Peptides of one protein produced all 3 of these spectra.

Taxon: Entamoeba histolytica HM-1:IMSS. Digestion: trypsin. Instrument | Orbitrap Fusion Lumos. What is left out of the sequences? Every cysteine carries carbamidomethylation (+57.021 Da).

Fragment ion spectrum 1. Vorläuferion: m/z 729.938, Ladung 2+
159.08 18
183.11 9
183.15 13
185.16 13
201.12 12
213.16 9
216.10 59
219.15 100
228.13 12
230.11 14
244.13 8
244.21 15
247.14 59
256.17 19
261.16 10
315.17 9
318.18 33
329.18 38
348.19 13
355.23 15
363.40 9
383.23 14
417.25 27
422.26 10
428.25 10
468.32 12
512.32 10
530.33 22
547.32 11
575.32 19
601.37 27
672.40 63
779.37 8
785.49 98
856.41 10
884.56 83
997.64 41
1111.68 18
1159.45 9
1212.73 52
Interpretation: FVTNLVIAALVGNK
Confidence: confident, 99%
Annotation: int(VT-18) = 183.11, int(LV-28) = 185.16, int(VT) = 201.12, int(LV) = 213.16, int(TN) = 216.10, a2 = 219.15, int(NL) = 228.13, y2-17 = 244.13, b2 = 247.14, int(IAA) = 256.17, y2 = 261.16, int(VTN) = 315.17, y3 = 318.18, int(TNL) = 329.18, b3 = 348.19, int(VIAA) = 355.23, y4 = 417.25, int(VTNL) = 428.25, y5 = 530.33, a5 = 547.32, b5 = 575.32, y6 = 601.37, y7 = 672.40, y8 = 785.49, y9 = 884.56, y10 = 997.64, y11 = 1111.68, y12 = 1212.73

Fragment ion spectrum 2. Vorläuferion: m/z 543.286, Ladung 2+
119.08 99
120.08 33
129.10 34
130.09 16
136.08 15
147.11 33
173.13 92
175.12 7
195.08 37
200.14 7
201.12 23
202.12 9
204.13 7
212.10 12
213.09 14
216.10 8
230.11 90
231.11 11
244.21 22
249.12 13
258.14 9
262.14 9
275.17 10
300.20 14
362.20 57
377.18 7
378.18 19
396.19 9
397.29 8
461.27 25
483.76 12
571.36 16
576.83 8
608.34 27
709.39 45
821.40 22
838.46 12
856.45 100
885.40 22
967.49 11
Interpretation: TQFTFVSQK
Confidence: confident, 99%
Annotation: imm F = 120.08, y1-18 = 129.10, y1-17 = 130.09, y1 = 147.11, a2 = 202.12, b2-18 = 212.10, b2-17 = 213.09, int(SQ) = 216.10, b2 = 230.11, int(FT-18) = 231.11, int(FT) = 249.12, y2-17 = 258.14, y2 = 275.17, y3 = 362.20, b3 = 377.18, int(FTF-18) = 378.18, int(FTF) = 396.19, y4 = 461.27, y8-18^2 = 483.76, y5 = 608.34, y6 = 709.39, y7 = 856.45, y8-17 = 967.49

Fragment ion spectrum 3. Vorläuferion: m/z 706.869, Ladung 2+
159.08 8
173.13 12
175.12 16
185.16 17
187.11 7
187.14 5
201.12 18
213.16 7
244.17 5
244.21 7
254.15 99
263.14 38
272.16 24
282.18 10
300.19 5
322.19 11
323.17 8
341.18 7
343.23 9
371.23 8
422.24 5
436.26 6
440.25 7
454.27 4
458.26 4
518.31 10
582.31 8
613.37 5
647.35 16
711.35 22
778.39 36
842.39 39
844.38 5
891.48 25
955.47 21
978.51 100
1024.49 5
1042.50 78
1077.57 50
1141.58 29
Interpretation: ASIVSLMEM[Oxidation]IFR
Confidence: confident, 99%
Annotation: b2 = 159.08, int(SI-28) = 173.13, y1 = 175.12, int(IV-28) = 185.16, int(VS) = 187.11, int(SI) = 201.12, int(IV) = 213.16, a3 = 244.17, b3-18 = 254.15, b3 = 272.16, int(SIV-18) = 282.18, int(SIV) = 300.19, y2 = 322.19, a4 = 343.23, b4 = 371.23, b5-18 = 440.25, b5 = 458.26, y4-64 = 518.31, y4 = 582.31, y5-64 = 647.35, y5 = 711.35, y6-64 = 778.39, y6 = 842.39, y7-64 = 891.48, y7 = 955.47, y8-64 = 978.51, y8-18 = 1024.49, y8 = 1042.50, y9-64 = 1077.57, y9 = 1141.58

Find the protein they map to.
Proteasome regulatory subunit, putative (EHI_103850, C4LVM7).

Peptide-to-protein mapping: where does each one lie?
FVTNLVIAALVGNK (195-208), ASIVSLMEMIFR (276-287), TQFTFVSQK (348-356).

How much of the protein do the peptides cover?
The peptides include 35 of the 377 residues of the protein (9%).